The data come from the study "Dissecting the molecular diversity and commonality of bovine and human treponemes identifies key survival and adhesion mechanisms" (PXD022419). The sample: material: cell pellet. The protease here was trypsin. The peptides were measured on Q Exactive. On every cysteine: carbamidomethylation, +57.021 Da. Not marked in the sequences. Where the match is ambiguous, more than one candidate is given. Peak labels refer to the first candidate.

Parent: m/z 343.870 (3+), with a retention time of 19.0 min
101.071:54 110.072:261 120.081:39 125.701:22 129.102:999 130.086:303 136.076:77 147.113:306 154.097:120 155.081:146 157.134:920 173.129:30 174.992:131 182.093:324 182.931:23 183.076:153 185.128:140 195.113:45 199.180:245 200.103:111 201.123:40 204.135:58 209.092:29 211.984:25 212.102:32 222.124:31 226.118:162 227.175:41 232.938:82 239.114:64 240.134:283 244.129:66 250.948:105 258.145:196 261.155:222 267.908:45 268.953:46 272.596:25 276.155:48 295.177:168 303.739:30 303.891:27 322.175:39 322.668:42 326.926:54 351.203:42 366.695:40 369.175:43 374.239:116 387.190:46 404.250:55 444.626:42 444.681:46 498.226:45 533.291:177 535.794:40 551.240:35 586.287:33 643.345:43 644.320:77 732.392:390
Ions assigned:
m/z 147.11: y1
m/z 276.16: y2
m/z 404.25: y3
m/z 533.29: y4
m/z 732.39: y6
m/z 366.70: y6++
m/z 185.13: b2
m/z 129.10: y1-H2O
m/z 130.09: y1-NH3
m/z 258.15: y2-H2O
m/z 643.35: y5-H2O
m/z 644.32: y5-NH3
m/z 322.18: y5-H2O++
m/z 322.67: y5-NH3++
m/z 157.13: a2
m/z 369.18: int(EKE-H2O)
m/z 387.19: int(EKE)
m/z 101.07: Imm-Q
Putative peptide: ALIAQEKEK, probability 99%
PTMs: none
Chemical formula: C45H80N12O15
Monoisotopic mass: 1028.5866 Da
Bonds covered: 6 of 8
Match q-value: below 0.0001